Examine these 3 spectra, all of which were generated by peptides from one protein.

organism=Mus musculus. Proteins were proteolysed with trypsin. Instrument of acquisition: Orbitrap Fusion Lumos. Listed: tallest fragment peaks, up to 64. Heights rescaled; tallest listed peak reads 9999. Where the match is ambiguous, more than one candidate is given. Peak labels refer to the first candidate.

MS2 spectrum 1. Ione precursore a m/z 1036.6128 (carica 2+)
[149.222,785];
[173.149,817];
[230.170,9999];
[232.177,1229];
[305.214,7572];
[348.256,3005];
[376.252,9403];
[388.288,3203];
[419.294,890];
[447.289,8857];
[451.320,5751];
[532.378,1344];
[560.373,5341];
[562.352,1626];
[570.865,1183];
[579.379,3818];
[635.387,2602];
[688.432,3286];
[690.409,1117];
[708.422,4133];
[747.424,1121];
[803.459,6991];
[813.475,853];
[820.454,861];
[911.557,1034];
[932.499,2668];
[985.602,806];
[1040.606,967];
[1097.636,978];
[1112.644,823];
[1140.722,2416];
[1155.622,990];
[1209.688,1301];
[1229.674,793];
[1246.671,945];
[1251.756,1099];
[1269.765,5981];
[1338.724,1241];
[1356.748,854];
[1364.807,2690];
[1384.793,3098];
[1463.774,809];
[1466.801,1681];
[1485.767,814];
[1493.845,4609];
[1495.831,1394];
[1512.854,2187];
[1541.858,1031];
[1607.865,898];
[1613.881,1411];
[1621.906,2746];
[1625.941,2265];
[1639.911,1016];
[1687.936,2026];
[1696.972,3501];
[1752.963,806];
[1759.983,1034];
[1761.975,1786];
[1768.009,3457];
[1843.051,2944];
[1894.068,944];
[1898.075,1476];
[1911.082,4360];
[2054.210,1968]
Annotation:
  376.252 b1
  447.289 b2
  305.214 tag ion
  803.459 b5
  1269.765 y5
  451.320 y1
  560.373 b3
  1493.845 b8
  708.422 y3
  579.379 y2
  1696.972 y9
  688.432 b4
  1384.793 y6
  348.256 a1
  1621.906 b9
  1364.807 b7
  932.499 b6
  635.387 y5++
  1140.722 y4
  1625.941 y8
  1512.854 y7
  562.352 y2-NH3
  1495.831 y7-NH3
  532.378 a3
  747.424 b8++
  690.409 y3-H2O
  1251.756 y5-H2O
  419.294 a2
  813.475 y8++
Peptide candidates:
1. [TMTpro]-AALQDEK[TMTpro]EQK[TMTpro]: 0.99

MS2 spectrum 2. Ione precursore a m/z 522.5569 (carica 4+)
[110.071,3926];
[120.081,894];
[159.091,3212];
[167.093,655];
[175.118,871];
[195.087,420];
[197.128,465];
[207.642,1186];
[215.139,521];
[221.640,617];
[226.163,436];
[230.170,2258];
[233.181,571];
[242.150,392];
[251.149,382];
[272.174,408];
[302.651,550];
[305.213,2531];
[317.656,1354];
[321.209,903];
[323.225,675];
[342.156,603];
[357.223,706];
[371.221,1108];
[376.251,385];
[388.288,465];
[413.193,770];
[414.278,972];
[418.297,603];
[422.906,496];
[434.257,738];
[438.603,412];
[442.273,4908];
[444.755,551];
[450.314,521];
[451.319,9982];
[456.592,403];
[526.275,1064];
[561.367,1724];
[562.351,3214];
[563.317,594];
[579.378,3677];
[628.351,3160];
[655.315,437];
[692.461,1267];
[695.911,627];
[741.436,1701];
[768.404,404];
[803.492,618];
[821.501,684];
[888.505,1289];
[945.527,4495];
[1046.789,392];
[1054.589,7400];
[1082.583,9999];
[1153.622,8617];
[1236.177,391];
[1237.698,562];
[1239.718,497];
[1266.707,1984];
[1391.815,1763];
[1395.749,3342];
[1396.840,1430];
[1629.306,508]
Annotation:
  1082.583 b6
  451.319 y1
  1153.622 b7
  1054.589 a6
  442.273 b1
  945.527 b5
  110.071 imm(H)
  579.378 y2
  1395.749 b9
  562.351 y2-NH3
  159.091 imm(W)
  628.351 b2
  305.213 tag ion
  1266.707 b8
  561.367 y2-H2O
  741.436 b3
  888.505 b4
  692.461 y3
  371.221 b3++
  414.278 a1
  120.081 imm(F)
  413.193 internal FGHA
  821.501 y4
  167.093 internal GH-CO
  803.492 y4-H2O
  221.640 b1++
  342.156 internal FGH
  444.755 b4++
  422.906 b8+++
  226.163 y1++
  195.087 internal GH
  242.150 internal IQ
Peptide candidates:
1. [TMTpro]-HWLFGHALEIQK[TMTpro]: 0.99

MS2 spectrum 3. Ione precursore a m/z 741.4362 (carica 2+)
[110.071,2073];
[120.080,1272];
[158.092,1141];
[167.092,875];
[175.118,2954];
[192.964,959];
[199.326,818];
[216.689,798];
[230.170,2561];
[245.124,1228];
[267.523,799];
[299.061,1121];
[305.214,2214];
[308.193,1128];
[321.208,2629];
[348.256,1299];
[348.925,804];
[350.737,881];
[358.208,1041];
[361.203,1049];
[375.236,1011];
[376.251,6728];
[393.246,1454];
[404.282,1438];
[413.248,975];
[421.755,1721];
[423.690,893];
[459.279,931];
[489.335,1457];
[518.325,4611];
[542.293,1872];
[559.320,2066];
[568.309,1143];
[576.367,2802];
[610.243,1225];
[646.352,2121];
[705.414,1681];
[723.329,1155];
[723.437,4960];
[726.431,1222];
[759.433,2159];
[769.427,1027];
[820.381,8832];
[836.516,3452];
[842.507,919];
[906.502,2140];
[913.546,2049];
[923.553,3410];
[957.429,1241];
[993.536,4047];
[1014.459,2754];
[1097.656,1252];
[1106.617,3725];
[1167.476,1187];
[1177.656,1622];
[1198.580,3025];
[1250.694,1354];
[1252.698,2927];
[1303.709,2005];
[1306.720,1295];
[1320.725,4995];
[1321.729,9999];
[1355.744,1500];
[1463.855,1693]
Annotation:
  376.251 b1
  723.437 b4
  993.536 y9
  1106.617 y10
  836.516 b5
  923.553 b6
  175.118 y1
  576.367 b3
  305.214 tag ion
  759.433 y7
  906.502 y8
  646.352 y6
  559.320 y5
  542.293 y5-NH3
  489.335 b2
  348.256 a1
  120.080 imm(F)
  245.124 y2-NH3
  158.092 y1-NH3
  358.208 y3-NH3
  375.236 y3
Peptide candidates:
1. [TMTpro]-ALSFLSPSLSR: 0.99

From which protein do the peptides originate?
Cytochrome P450 4B1 (Cyp4b1, Q64462).

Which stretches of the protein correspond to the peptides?
ALSFLSPSLSR (2-12), HWLFGHALEIQK (52-63), AALQDEKEQK (266-275).

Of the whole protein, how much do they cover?
Residues covered: 33; residues in the protein: 511; coverage: 6%.